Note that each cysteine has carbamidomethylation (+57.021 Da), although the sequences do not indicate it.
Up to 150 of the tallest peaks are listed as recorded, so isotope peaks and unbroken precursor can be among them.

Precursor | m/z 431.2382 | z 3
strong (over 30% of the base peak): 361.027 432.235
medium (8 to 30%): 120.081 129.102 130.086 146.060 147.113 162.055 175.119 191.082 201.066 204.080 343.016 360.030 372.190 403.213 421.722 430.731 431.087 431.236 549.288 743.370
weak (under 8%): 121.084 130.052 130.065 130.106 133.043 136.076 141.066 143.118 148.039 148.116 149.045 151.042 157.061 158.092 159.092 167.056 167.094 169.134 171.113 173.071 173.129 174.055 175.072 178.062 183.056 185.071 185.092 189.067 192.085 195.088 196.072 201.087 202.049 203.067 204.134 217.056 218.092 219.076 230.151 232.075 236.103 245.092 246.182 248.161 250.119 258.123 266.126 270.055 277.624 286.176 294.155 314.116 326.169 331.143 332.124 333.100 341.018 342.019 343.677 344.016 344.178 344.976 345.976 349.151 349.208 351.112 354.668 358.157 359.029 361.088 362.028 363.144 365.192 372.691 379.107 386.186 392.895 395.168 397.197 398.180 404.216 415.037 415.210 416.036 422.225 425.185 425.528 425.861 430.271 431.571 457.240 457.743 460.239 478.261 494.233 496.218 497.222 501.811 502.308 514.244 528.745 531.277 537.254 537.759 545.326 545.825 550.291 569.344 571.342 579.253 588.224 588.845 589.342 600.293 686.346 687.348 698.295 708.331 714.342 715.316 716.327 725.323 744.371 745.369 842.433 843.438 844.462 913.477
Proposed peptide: DSSFRKPVEVK - very high
PTMs: none
Chemical formula: C57H94N16O18
Calculated monoisotopic mass: 1290.6932 Da
Precursor error: -0.3 ppm
Intensity explained: 16%
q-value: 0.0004
Observed mass: 1290.693 Da
Order taken from the database: F4-K6, P7-E9
Ions assigned:
y_1	147.113
y_2	246.182
y_5	571.342
y_5^2	286.176
y_8^2	501.811
y_9^2	545.326
y_10^2	588.845
y_10^3	392.895
b_2	203.067
y_1-H2O	129.102
y_1-NH3	130.086
a_2	175.072
Imm-F	120.081
Imm-F isotope	121.084
y_1 isotope	148.116
y_8^2 isotope	502.308
y_9^2 isotope	545.825
y_10^2 isotope	589.342

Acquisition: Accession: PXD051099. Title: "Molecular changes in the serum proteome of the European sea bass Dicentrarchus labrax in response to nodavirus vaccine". The sample was prepared from Dicentrarchus labrax. Experimental condition: material: blood serum. Cleaved with trypsin. Tandem mass spectra were obtained on Orbitrap Exploris 480.